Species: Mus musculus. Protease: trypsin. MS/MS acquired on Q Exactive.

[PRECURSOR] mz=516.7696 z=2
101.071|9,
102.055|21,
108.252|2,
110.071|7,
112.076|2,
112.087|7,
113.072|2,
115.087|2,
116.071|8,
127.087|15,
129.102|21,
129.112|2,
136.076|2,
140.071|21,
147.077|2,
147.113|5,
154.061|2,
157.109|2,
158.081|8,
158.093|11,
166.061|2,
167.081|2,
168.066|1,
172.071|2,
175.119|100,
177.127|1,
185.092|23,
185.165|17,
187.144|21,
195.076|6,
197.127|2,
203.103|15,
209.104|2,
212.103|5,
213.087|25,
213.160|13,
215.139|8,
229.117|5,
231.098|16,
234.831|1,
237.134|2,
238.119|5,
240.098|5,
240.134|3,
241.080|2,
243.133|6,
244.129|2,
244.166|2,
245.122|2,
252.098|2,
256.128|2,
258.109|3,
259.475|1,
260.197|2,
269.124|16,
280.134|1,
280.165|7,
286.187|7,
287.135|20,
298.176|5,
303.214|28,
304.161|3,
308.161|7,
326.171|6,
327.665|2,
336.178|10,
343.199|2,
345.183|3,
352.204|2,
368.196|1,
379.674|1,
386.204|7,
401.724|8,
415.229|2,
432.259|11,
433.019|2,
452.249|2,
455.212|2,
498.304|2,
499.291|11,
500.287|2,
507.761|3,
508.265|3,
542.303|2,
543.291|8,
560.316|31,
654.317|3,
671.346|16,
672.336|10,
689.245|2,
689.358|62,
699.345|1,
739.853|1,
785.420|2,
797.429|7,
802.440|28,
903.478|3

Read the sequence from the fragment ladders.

Neutral precursor mass: 1031.525 Da, from m/z 516.7696 at charge 2+.

The y series goes from the C-terminus, and its starting value is water plus a proton (19.018):
y1 175.119: +156.101 = R
y2 303.214: +128.095 = K
y3 432.259: +129.045 = E
y4 560.316: +128.057 = Q
y5 689.358: +129.042 = E
y6 802.440: +113.082 = L/I
From the final y ion to the full peptide (MH+): 230.09 = a mass that would fit E + T, or M + V

Combined: [230.09]LEQEKR. These steps give only the mass of each gap. I and L are not distinguished.

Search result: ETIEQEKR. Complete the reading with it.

Gap 230.09 -> ET (230.090)
Calculated mass 1031.525 Da; observed 1031.525 Da.

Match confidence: very high
Peak annotations:
- Q immonium, 101.071
- a1, 102.055
- R-NH3 immonium, 112.087
- R immonium, 129.112
- y1-H2O, 157.109
- y1-NH3, 158.093
- y1, 175.119
- int TI-CO, 187.144
- int TI-H2O, 197.127
- a2, 203.103
- b2-H2O, 213.087
- int TI, 215.139
- b2, 231.098
- int EQ-H2O, 240.098
- int IE, 243.133
- int EQ, 258.109
- y2-NH3, 286.187
- y2, 303.214
- b3-H2O, 326.171
- y5-H2O++, 336.178
- y5++, 345.183
- int QEK-H2O, 368.196
- int QEK, 386.204
- y6++, 401.724
- y3-NH3, 415.229
- y3, 432.259
- y7++, 452.249
- b4-H2O, 455.212
- precursor-H2O++, 507.761
- precursor-H2O++ isotope, 508.265
- y4-H2O, 542.303
- y4-NH3, 543.291
- y4, 560.316
- y5-H2O, 671.346
- y5-NH3, 672.336
- y5, 689.358
- y6-NH3, 785.420
- y6, 802.440